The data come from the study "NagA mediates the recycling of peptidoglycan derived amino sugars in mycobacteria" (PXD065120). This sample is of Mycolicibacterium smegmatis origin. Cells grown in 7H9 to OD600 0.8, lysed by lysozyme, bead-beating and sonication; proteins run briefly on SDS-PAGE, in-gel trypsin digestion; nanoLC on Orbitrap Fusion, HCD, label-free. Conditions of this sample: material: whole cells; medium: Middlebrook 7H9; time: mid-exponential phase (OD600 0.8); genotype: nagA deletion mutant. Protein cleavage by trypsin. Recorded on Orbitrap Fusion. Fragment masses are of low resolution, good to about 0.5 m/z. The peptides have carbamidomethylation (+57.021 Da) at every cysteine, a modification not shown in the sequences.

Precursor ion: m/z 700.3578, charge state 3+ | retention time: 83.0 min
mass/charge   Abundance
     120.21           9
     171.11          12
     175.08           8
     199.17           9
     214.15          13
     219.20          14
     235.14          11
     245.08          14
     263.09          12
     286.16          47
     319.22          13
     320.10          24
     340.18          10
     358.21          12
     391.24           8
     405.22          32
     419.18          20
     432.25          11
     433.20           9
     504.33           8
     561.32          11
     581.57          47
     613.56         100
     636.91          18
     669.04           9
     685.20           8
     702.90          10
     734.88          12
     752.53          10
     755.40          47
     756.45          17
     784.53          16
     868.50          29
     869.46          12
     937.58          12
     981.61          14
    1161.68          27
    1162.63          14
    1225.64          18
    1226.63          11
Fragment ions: {"175.08": "y1 +R", "319.22": "y3 +SG", "432.25": "y4 +L", "561.32": "y5 +E", "755.40": "y7 +GH", "868.50": "y8 +L", "981.61": "y9 +I", "1225.64": "y11 +PM(ox)", "613.56": "y11(2+)", "734.88": "y13(2+) +NE", "784.53": "y14(2+) +V", "171.11": "b2 +IG", "286.16": "b3 +D", "214.15": "y2-18", "669.04": "y12-18(2+)", "405.22": "a4", "504.33": "a5", "120.21": "imm F", "756.45": "y7 13C", "869.46": "y8 13C", "1226.63": "y11 13C"}
Ranked matches:
  IGDFVVNEPM(ox)ILGHELSGR 0.99
Modified residues: oxidation on M10; Backbone bonds with an ion: 12 of 18; Observed mass: 2098.052 Da; Residues the ladder does not order: I1-G2, F4-V5, N7-E8, P9-M10, G13-H14, S17-G18